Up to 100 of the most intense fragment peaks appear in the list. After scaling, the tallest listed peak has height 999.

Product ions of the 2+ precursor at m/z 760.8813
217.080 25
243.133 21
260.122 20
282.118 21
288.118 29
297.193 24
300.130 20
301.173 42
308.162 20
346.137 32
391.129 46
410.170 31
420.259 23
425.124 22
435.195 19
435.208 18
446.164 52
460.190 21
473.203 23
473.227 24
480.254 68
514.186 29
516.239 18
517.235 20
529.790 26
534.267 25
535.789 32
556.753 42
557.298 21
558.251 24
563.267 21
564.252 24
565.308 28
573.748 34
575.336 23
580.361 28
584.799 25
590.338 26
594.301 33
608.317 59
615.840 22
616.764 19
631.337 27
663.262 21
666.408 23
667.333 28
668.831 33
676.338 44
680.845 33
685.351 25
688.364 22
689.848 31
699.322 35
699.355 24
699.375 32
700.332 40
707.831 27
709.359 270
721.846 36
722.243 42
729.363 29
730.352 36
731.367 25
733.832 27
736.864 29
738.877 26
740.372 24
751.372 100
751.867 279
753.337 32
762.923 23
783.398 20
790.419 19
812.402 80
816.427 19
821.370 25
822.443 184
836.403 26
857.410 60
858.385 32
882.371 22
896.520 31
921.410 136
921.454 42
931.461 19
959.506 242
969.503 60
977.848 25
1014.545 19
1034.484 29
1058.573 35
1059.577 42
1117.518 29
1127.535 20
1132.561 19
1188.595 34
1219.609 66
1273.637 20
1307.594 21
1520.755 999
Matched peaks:
- y6, 608.317
- y7, 709.359
- y8, 822.443
- y9, 959.506
- y9(2+), 480.254
- y10, 1058.573
- y10(2+), 529.790
- b3, 300.130
- b6, 699.322
- b7, 812.402
- b3-H2O, 282.118
- b4-NH3, 446.164
- b10-H2O(2+), 534.267
- prec-H2O(2+), 751.867
- prec, 1520.755
- y10+i, 1059.577
Best hit: GNQYVHLTATFGGR 0.90
Chemical formula: C67H101N21O20
Monoisotopic mass: 1519.7532 Da
Precursor mass error: -3.4 ppm
Matched intensity: 49%
Backbone bonds with an ion: 6 of 13
Measured neutral mass: 1519.748 Da

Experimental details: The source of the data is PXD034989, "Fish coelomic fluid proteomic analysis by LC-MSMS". Digest: trypsin. MS/MS acquired on timsTOF Pro.